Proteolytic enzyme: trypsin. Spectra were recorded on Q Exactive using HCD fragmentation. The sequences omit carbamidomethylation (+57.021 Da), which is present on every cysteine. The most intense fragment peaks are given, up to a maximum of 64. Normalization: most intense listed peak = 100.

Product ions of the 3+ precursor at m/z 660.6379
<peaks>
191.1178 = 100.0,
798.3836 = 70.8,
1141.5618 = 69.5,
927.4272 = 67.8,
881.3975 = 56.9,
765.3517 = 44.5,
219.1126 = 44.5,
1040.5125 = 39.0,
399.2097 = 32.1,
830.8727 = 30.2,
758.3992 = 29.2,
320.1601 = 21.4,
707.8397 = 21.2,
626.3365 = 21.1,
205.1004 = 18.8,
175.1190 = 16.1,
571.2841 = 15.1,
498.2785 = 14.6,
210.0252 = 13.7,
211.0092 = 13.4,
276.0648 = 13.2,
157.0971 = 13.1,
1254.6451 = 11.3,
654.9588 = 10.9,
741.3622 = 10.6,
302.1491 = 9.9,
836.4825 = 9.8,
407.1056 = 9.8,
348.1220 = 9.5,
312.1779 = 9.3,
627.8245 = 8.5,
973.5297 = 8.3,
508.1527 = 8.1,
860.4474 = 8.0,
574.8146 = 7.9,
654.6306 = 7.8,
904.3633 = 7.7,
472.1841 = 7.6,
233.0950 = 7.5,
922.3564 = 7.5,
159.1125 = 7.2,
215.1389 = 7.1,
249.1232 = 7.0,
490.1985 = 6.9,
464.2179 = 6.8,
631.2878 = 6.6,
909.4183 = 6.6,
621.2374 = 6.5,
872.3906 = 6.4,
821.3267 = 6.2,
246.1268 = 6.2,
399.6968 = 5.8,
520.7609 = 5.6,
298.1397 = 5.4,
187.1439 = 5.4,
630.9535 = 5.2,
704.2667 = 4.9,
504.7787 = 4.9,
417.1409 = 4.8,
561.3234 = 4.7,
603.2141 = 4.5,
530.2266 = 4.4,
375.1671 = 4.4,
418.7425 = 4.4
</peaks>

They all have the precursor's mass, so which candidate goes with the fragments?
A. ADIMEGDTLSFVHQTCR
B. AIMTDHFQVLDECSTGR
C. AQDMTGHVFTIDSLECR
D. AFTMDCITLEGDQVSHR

D, AFTMDCITLEGDQVSHR.

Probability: 99%
Fragment ions: y(1) = 175.1190 | IT-CO internal = 187.1439 | a(2) = 191.1178 | TM-CO internal = 205.1004 | IT internal = 215.1389 | b(2) = 219.1126 | TM internal = 233.0950 | FT internal = 249.1232 | DC internal = 276.0648 | b(3)-H2O = 302.1491 | y(2) = 312.1779 | b(3) = 320.1601 | TMD internal = 348.1220 | CIT internal = 375.1671 | y(3) = 399.2097 | y(7)²⁺ = 399.6968 | MDC internal = 407.1056 | y(8)²⁺ = 464.2179 | DCIT internal = 490.1985 | y(4) = 498.2785 | TMDC internal = 508.1527 | y(9)²⁺ = 520.7609 | y(10)²⁺ = 571.2841 | y(5) = 626.3365 | y(11)²⁺ = 627.8245 | precursor-H2O³⁺ = 654.6306 | precursor-NH3³⁺ = 654.9588 | y(12)²⁺ = 707.8397 | y(6) = 741.3622 | y(13)²⁺ = 765.3517 | y(7) = 798.3836 | b(7)-H2O = 821.3267 | y(14)²⁺ = 830.8727 | y(15)-H2O²⁺ = 872.3906 | y(15)²⁺ = 881.3975 | y(8)-H2O = 909.4183 | y(8) = 927.4272 | y(9) = 1040.5125 | y(10) = 1141.5618 | y(11) = 1254.6451